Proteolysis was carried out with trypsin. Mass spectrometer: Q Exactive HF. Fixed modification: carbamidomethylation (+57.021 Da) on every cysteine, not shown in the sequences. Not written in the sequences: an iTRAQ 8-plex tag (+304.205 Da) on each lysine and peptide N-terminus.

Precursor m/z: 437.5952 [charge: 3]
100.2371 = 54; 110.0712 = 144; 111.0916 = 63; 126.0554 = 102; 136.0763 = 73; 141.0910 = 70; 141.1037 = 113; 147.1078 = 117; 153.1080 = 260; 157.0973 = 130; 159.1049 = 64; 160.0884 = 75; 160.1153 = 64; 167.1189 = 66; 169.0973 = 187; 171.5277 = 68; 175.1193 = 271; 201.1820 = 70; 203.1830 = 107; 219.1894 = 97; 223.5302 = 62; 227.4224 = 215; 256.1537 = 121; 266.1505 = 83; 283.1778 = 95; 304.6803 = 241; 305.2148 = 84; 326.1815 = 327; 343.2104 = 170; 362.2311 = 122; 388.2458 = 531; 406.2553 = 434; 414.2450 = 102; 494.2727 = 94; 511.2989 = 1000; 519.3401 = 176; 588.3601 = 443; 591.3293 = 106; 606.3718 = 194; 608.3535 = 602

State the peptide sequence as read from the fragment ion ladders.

The precursor ion at m/z 437.5952 carries charge 3+, so its neutral mass is 1309.764 Da.

Reading the y ions from the C-terminus, with water plus a proton (19.018) as the start:
y1 175.1193: +156.1015 = R
y3 343.2104: +168.0911 = a mass that would fit A + P
y4 414.2450: +71.0346 = A
y5 511.2989: +97.0539 = P
y6 608.3535: +97.0546 = P
From the end of the y ladder to the whole peptide (MH+): 702.42 = a stretch of undetermined residues

The b-ion series, read from the N-terminus, with a start of 1.007 (one proton):
b1 406.2553: +405.2480 = T with the terminal +304.21
b2 519.3401: +113.0848 = L/I
b3 606.3718: +87.0317 = S

The complement of y 608.3535 lies 97.05 from b 606.3718: P

Combined: TLSPPPA[168.0911]R. These steps give only the mass of each gap. Read L as L or I.

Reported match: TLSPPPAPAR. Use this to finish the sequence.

PA weighs 168.090, for the gap of 168.0911.
Its calculated mass is 1309.766 Da, and the precursor gives 1309.764.

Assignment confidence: 99%
Peak identities: {"175.12": "y1", "343.21": "y3", "414.25": "y4", "511.30": "y5", "256.15": "y5(2+)", "608.35": "y6", "304.68": "y6(2+)", "406.26": "b1", "519.34": "b2", "606.37": "b3", "326.18": "y3-17", "494.27": "y5-17", "591.33": "y6-17", "588.36": "b3-18", "141.10": "internal-PA-28", "169.10": "internal-PA", "266.15": "internal-PPA", "305.21": "intact tag"}